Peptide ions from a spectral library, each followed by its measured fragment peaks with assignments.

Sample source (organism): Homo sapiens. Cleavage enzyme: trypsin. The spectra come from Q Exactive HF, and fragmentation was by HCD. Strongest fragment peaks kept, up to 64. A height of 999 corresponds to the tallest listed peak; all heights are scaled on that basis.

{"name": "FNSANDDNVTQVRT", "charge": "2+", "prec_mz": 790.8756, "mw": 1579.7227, "mz": [120.081, 129.103, 155.181, 155.757, 160.168, 181.545, 217.098, 225.130, 245.092, 262.119, 267.571, 270.146, 276.167, 295.094, 303.045, 331.141, 343.144, 359.042, 375.165, 375.235, 408.071, 408.102, 408.132, 440.163, 462.653, 489.247, 503.293, 604.341, 709.526, 773.375, 817.451, 932.482, 1006.508, 1047.508, 1155.321, 1161.552, 1232.595, 1319.622], "RelativeIntensity": [999, 331, 130, 140, 139, 128, 164, 165, 212, 696, 128, 193, 396, 738, 938, 240, 159, 136, 175, 301, 214, 155, 134, 158, 141, 206, 302, 542, 358, 186, 392, 456, 163, 270, 160, 443, 222, 442], "assignment": ["immonium F", "", "", "", "", "", "", "", "b2-NH3", "b2", "", "", "y2", "", "", "b3-H2O", "", "", "", "y3", "", "", "", "", "", "", "y4", "y5", "", "", "y7", "y8", "", "y9", "", "y10", "y11", "y12"]}
Certainty: 99%

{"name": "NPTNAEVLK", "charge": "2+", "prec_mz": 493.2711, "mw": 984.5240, "mz": [120.081, 129.066, 129.102, 130.050, 130.065, 130.086, 136.076, 143.118, 147.077, 147.113, 167.082, 171.113, 171.149, 175.119, 183.113, 184.109, 185.093, 186.087, 187.108, 189.087, 195.077, 199.108, 201.087, 201.124, 206.758, 212.103, 213.087, 223.155, 229.119, 230.114, 234.087, 240.135, 242.186, 251.150, 254.114, 255.145, 260.197, 263.146, 279.098, 295.141, 300.156, 303.039, 303.059, 306.110, 313.151, 315.130, 351.130, 359.265, 364.085, 377.146, 416.177, 422.168, 488.308, 506.189, 513.230, 534.184, 551.209, 559.344, 593.220, 612.299, 673.388, 692.289, 774.437, 787.396], "RelativeIntensity": [186, 95, 999, 88, 52, 464, 153, 51, 52, 814, 51, 133, 137, 57, 71, 139, 48, 145, 59, 59, 287, 101, 79, 277, 409, 126, 61, 68, 61, 49, 49, 72, 67, 59, 72, 53, 507, 82, 236, 68, 79, 58, 60, 97, 55, 59, 205, 346, 75, 134, 56, 131, 129, 128, 52, 138, 65, 242, 80, 71, 334, 55, 351, 107], "assignment": ["", "", "y1-H2O", "", "", "y1-NH3", "", "", "", "y1", "", "", "", "", "", "a2", "", "", "", "", "b2-NH3", "", "", "", "", "b2", "", "", "", "", "", "", "y2-H2O", "", "", "", "y2", "", "", "b3-H2O", "AEV internal", "", "", "", "b3", "NAE internal", "", "y3", "", "", "TNAE internal", "", "y4", "", "PTNAE internal", "", "", "y5", "", "PTNAEV internal", "y6", "", "y7", ""]}
Certainty: 99%

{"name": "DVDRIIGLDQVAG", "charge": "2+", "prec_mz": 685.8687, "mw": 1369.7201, "mz": [120.081, 129.102, 133.061, 136.076, 140.070, 141.102, 143.118, 147.077, 159.092, 160.043, 169.097, 171.113, 176.070, 176.092, 187.108, 206.805, 206.816, 206.830, 206.839, 206.847, 206.856, 211.144, 215.103, 217.064, 217.134, 226.119, 229.118, 239.095, 244.093, 263.146, 266.149, 286.140, 303.038, 303.057, 335.106, 343.160, 355.069, 356.069, 359.028, 360.028, 361.025, 406.555, 406.590, 407.188, 414.197, 429.088, 479.244, 486.231, 519.268, 539.250, 582.274, 712.398, 769.419, 788.452, 854.512, 882.505, 892.469, 991.541, 997.534, 1125.588, 1154.481, 1191.090, 1201.678, 1224.663], "RelativeIntensity": [235, 346, 190, 234, 98, 497, 161, 221, 104, 762, 335, 194, 174, 762, 246, 114, 999, 380, 359, 276, 217, 151, 130, 269, 141, 108, 118, 245, 494, 398, 111, 219, 190, 238, 122, 109, 175, 195, 356, 386, 168, 126, 148, 110, 107, 165, 152, 127, 218, 169, 291, 589, 244, 125, 181, 378, 211, 103, 577, 821, 113, 117, 207, 116], "assignment": ["", "", "", "", "", "", "", "y2", "", "", "", "", "", "", "a2", "", "", "", "", "", "", "", "b2", "", "", "", "", "", "", "", "", "GLD internal", "", "", "", "DQV internal", "", "", "", "", "", "", "", "", "GLDQ internal", "", "", "b4", "", "", "", "b6", "b7", "", "a8", "b8", "", "", "b9", "b10", "", "", "", "b11"]}
Certainty: 99%

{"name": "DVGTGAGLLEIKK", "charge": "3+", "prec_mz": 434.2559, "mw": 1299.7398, "mz": [120.081, 126.055, 127.087, 129.066, 129.103, 129.108, 130.050, 130.087, 131.082, 136.076, 141.066, 141.103, 142.086, 143.118, 147.113, 151.984, 159.076, 159.092, 160.043, 169.097, 170.081, 171.113, 173.129, 176.071, 183.114, 185.093, 186.088, 186.124, 187.098, 187.108, 198.087, 201.123, 202.108, 203.081, 207.113, 210.950, 212.103, 215.103, 216.098, 216.135, 217.065, 230.114, 234.145, 235.108, 240.134, 241.031, 241.130, 242.186, 243.134, 259.141, 263.147, 275.208, 303.047, 321.177, 361.211, 388.291, 413.239, 480.257, 517.335, 630.418, 708.578, 800.527, 871.562, 928.584], "RelativeIntensity": [293, 31, 143, 34, 802, 37, 37, 80, 139, 105, 74, 44, 173, 50, 159, 53, 194, 54, 107, 95, 53, 48, 44, 60, 33, 40, 37, 42, 34, 999, 141, 64, 46, 39, 38, 54, 33, 101, 64, 33, 32, 33, 106, 34, 44, 62, 48, 73, 57, 33, 47, 103, 175, 77, 41, 64, 60, 37, 73, 141, 50, 122, 48, 89], "assignment": ["", "", "", "", "y1-H2O", "", "", "y1-NH3", "", "", "", "", "", "", "y1", "", "", "", "", "", "", "", "", "", "", "", "GAG internal", "", "", "a2", "GTG-H2O internal", "", "", "", "", "", "TGA-H2O internal", "b2", "GTG internal", "", "", "TGA internal", "", "", "", "", "", "", "", "", "", "y2", "", "", "", "y3", "GLLE internal", "", "y4", "y5", "", "y7", "y8", "y9"]}
Certainty: 99%